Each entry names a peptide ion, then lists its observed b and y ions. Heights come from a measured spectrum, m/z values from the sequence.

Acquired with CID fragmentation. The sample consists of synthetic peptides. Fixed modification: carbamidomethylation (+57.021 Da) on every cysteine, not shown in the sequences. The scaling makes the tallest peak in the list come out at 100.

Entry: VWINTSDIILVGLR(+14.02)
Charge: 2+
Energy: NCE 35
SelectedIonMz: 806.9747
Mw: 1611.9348
Mz: [286.155, 302.219, 359.240, 399.239, 456.797, 458.309, 513.282, 550.837, 571.393, 607.859, 614.330, 664.401, 684.477, 701.362, 757.440, 797.561, 912.588, 929.473, 999.620, 1042.557, 1100.667, 1155.641, 1214.710, 1254.709, 1311.731, 1327.794, 1424.815]
int: [6, 4, 13, 3, 2, 7, 1, 2, 15, 4, 6, 13, 15, 1, 2, 100, 11, 7, 7, 6, 10, 3, 12, 7, 3, 14, 4]
annotation: ["b(2)", "y(2)", "y(3)", "b(3)", "y(8)++", "y(4)", "b(4)", "y(10)++", "y(5)", "y(11)++", "b(5)", "y(12)++", "y(6)", "b(6)", "y(13)++", "y(7)", "y(8)", "b(8)", "y(9)", "b(9)", "y(10)", "b(10)", "y(11)", "b(11)", "b(12)", "y(12)", "b(13)"]

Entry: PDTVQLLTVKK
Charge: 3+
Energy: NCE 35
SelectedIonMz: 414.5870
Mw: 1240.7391
Mz: [147.113, 187.642, 213.087, 238.166, 275.208, 294.708, 314.135, 351.250, 374.276, 464.813, 475.324, 515.337, 541.262, 548.324, 572.850, 588.408, 654.346, 701.492, 767.430, 829.551]
int: [6, 2, 9, 7, 7, 17, 7, 10, 15, 3, 100, 25, 40, 7, 42, 36, 46, 14, 2, 2]
annotation: ["y(1)", "y(3)++", "b(2)", "y(4)++", "y(2)", "y(5)++", "b(3)", "y(6)++", "y(3)", "y(8)++", "y(4)", "y(9)++", "b(5)", "b(10)++", "y(10)++", "y(5)", "b(6)", "y(6)", "b(7)", "y(7)"]

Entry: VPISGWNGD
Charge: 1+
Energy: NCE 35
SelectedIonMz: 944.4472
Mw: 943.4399
Mz: [310.213, 397.245, 454.266, 491.188, 548.210, 635.242, 640.345, 748.326, 754.388, 811.410, 845.379]
int: [3, 9, 21, 9, 8, 81, 67, 12, 100, 55, 80]
annotation: ["b(3)", "b(4)", "b(5)", "y(4)", "y(5)", "y(6)", "b(6)", "y(7)", "b(7)", "b(8)", "y(8)"]

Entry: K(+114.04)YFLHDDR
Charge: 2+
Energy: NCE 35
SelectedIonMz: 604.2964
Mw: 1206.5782
Mz: [175.119, 271.620, 290.146, 401.696, 405.173, 406.208, 483.227, 517.241, 542.232, 553.277, 655.316, 666.361, 802.384, 803.420, 918.447, 965.448, 1033.474]
int: [11, 2, 85, 2, 26, 22, 3, 2, 59, 34, 43, 32, 87, 46, 100, 11, 22]
annotation: ["y(1)", "y(4)++", "y(2)", "y(6)++", "y(3)", "b(2)", "y(7)++", "b(7)++", "y(4)", "b(3)", "y(5)", "b(4)", "y(6)", "b(5)", "b(6)", "y(7)", "b(7)"]